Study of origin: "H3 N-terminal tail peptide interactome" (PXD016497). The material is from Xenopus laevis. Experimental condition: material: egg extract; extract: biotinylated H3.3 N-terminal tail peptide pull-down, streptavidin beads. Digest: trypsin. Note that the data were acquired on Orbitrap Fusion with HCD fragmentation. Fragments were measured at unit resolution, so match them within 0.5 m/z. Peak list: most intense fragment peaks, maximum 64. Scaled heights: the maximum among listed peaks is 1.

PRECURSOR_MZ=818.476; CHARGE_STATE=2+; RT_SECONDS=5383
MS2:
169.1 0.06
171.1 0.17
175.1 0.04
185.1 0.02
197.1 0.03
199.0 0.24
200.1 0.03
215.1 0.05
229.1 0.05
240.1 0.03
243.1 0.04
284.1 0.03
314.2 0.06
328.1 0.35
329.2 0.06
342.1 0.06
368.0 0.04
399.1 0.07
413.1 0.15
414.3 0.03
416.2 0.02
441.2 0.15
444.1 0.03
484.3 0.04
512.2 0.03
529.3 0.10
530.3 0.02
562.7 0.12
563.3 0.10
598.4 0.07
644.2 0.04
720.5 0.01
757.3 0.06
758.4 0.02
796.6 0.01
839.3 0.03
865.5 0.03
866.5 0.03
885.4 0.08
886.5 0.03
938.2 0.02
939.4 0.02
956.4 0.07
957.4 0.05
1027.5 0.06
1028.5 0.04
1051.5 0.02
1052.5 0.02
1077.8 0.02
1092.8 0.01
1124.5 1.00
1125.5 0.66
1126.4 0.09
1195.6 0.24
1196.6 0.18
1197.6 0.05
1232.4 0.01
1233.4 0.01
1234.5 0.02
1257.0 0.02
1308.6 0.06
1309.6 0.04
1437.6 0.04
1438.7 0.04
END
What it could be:
- VVEIAPAAQLDLQLR | very strong, 99%
Taxon: Xenopus laevis | Stretches of unproven order: Q13-L14
Assignments: {"y10": 1124.5, "y10 M+1": 1125.5, "b3": 328.1, "y11": 1195.6, "b2": 199.0, "y11 M+1": 1196.6, "a2": 171.1, "b4": 441.2, "a4": 413.1, "y10++": 562.7, "y4": 529.3, "y7": 885.4, "y3-NH3": 399.1, "y8": 956.4, "y11++": 598.4, "y12": 1308.6, "y6": 757.3, "y9": 1027.5, "y8 M+1": 957.4, "y13": 1437.6, "y13 M+1": 1438.7, "y12 M+1": 1309.6, "a5": 484.3, "y9 M+1": 1028.5, "y5": 644.2, "y1": 175.1, "y7 M+1": 886.5, "y4 M+1": 530.3, "y3": 416.2, "y6 M+1": 758.4}